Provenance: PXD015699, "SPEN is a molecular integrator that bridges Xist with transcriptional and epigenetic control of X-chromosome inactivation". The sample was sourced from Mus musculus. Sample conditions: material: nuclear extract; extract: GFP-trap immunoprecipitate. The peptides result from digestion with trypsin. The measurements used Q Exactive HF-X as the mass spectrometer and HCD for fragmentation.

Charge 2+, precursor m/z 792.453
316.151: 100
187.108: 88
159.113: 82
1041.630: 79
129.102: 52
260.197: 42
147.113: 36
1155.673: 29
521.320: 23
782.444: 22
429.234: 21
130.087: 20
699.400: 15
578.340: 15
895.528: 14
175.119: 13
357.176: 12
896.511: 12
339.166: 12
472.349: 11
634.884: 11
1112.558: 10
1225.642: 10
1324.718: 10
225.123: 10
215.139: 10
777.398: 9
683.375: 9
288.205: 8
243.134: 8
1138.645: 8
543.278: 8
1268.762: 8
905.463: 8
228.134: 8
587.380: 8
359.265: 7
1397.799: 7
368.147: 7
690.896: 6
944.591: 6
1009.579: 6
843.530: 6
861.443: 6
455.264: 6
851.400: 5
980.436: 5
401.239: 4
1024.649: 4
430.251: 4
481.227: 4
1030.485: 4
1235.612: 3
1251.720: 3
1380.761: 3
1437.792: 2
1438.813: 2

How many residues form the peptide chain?
The peptide is 14 residues long.

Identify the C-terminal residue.
The residue is lysine (K).

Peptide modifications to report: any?
No modifications to list.

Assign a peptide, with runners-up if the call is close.
SVELNPTQKDLVLK
Assignment confidence: secure, 99%

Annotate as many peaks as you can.
129.102 y1-H2O
130.087 y1-NH3
147.113 y1
159.113 a2
187.108 b2
215.139 internal EL-CO
225.123 internal EL-H2O
228.134 internal LN
243.134 internal EL
260.197 y2
316.151 b3
339.166 internal ELN-H2O
357.176 internal ELN
359.265 y3
401.239 a4
429.234 b4
455.264 internal PTQK
472.349 y4
521.320 y9^2
543.278 b5
578.340 y10^2
587.380 y5
634.884 y11^2
683.375 internal PTQKDL
690.896 y12-NH3^2
699.400 y12^2
843.530 y7
1041.630 y9
1112.558 b10
1138.645 y10-NH3
1155.673 y10
1225.642 b11
1251.720 y11-NH3
1268.762 y11
1324.718 b12
1380.761 y12-NH3
1397.799 y12
1437.792 b13

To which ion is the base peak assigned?
m/z 316.151 is due to b3, that is, the first 3 residues (SVE), charge 1+.

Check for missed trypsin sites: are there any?
1: after K9.

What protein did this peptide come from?
E3 SUMO-protein ligase RanBP2 (Ranbp2, Q9ERU9), residues 86 to 99.

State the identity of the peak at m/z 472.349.
At m/z 472.349: y4, corresponding to the last 4 residues (LVLK), charge 1+.